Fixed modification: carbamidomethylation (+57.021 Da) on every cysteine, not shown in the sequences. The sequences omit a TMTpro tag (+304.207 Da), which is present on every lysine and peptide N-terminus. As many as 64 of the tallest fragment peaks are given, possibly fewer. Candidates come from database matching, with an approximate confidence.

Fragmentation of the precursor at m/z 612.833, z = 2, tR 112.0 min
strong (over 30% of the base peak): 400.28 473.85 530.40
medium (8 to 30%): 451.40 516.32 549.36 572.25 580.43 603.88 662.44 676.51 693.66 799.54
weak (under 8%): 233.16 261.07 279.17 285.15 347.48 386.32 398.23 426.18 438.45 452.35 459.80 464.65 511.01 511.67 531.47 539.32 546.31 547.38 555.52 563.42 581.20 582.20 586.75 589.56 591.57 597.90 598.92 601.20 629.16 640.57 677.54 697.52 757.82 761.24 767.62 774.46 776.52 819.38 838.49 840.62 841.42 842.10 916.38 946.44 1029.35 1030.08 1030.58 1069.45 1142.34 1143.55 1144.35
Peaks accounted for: 279.17: y2, 400.28: b4(2+), 426.18: y3, 473.85: b5(2+), 530.40: b6(2+), 549.36: b2, 563.42: y4, 603.88: precursor-18(2+), 662.44: b3, 676.51: y5, 677.54: y5+i, 799.54: b4, 946.44: b5
Match: EDLHFLF (confident)
Chemical formula: C53[13C]7H86N10[15N]2O15
Calculated monoisotopic mass: 1223.6511 Da
Protein: Lupus La protein homolog (Ssb, P32067)
Protein's organism: Mus musculus
Measured neutral mass: 1223.651 Da
Specificity: one end was not made by the enzyme

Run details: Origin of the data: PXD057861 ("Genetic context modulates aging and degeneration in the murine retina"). Source organism: Mus musculus. Sample details: material: retina; mixed conditions: nine mouse strains at 4, 12 and 18 months, both sexes, plus pooled carrier channel. The enzyme used for digestion was trypsin. Measured on Orbitrap Eclipse (CID). Expect fragment mass errors of up to 0.5 m/z.